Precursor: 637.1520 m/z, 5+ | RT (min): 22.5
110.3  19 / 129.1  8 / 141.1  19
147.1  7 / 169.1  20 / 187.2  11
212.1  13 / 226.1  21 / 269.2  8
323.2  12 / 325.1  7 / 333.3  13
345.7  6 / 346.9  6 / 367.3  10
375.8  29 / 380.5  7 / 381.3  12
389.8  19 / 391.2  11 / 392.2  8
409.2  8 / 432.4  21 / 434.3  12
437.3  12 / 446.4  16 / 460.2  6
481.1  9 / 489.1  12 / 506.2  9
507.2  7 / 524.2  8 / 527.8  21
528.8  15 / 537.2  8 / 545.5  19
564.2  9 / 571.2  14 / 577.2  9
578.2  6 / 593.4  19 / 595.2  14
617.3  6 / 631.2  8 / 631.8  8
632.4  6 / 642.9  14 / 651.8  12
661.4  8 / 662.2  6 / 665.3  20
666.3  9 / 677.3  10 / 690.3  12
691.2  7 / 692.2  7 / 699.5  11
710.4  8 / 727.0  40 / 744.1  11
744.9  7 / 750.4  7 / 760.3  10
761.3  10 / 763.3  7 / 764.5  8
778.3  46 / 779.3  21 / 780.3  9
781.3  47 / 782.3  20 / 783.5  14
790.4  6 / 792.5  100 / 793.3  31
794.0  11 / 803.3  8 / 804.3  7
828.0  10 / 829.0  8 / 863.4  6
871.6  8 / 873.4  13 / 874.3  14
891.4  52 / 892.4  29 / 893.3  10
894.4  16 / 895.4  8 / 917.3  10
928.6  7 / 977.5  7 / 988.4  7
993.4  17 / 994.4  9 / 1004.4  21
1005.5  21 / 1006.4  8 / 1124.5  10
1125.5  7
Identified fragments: 147.1 y1 +K; 571.2 y5; 781.3 y7 +PL; 894.4 y8 +I; 993.4 y9 +V; 1124.5 y10 +M; 792.5 y14²⁺; 828.0 y15²⁺ +A; 871.6 y16²⁺ +S; 928.6 y17²⁺ +N; 727.0 y21³⁺; 409.2 b4; 537.2 b5 +Q; 269.2 b5²⁺; 665.3 b6 +Q; 778.3 b7 +L; 389.8 b7²⁺; 891.4 b8 +I; 1004.4 b9 +I; 763.3 y7-H2O; 760.3 b7-H2O; 873.4 b8-H2O; 750.4 a7; 333.3 b6²⁺ or y3; 391.2 y7²⁺ or b4-H2O; 779.3 b7 13C; 782.3 y7 13C; 892.4 b8 13C; 895.4 y8 13C; 994.4 y9 13C; 1125.5 y10 13C
Rank 1: TIGHQQLIIPAGPNSAPPQHMVIPLHTSVK
Estimated confidence: 99%
Could also be: none in contention
PTMs: none; Monoisotopic mass: 3180.7230 Da; Precursor error: +0.2 ppm; Matched intensity: 44%; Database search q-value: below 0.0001; Precursor neutral mass: 3180.724 Da; Order taken from the database: T1-H4, P10-P13, P17-H20, P24-L25, H26-V29

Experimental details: The study's record names Drosophila melanogaster and Homo sapiens. Recorded for this sample: strain: S2. Enzyme used for proteolysis: trypsin. Tandem mass spectra were obtained on Orbitrap Fusion. Fragment masses are of low resolution, good to about 0.5 m/z.